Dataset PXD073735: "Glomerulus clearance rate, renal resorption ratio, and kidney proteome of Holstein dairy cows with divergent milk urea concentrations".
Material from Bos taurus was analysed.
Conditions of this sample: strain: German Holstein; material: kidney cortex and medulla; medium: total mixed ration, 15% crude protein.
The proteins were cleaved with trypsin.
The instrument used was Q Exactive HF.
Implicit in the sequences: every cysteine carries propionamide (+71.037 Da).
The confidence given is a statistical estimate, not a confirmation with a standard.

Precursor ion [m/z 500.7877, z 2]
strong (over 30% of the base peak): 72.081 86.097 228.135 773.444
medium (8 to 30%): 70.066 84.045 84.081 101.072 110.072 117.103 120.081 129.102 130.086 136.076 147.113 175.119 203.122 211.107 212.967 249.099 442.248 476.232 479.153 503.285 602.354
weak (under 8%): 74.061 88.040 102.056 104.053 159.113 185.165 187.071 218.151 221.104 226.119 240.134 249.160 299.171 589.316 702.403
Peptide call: VQALLEEAK
Confidence in the match: 0.90
Alternative assignments: none in contention
Modifications: none
Chemical formula: C44H77N11O15
Mass error: +0.8 ppm
Share of listed intensity explained: 63%
Order not shown by the fragments: V1-Q2
Assignments: immonium V at 72.081 | immonium E-H2O at 84.045 | immonium K-NH3 at 84.081 | immonium L/I at 86.097 | immonium Q at 101.072 | immonium E at 102.056 | y1-H2O at 129.102 | y1-NH3 at 130.086 | y1 at 147.113 | b2-NH3 at 211.107 | y2 at 218.151 | b2 at 228.135 | b3 at 299.171 | y8-H2O²⁺ at 442.248 | y4 at 476.232 | y5 at 589.316 | y6 at 702.403 | y7 at 773.444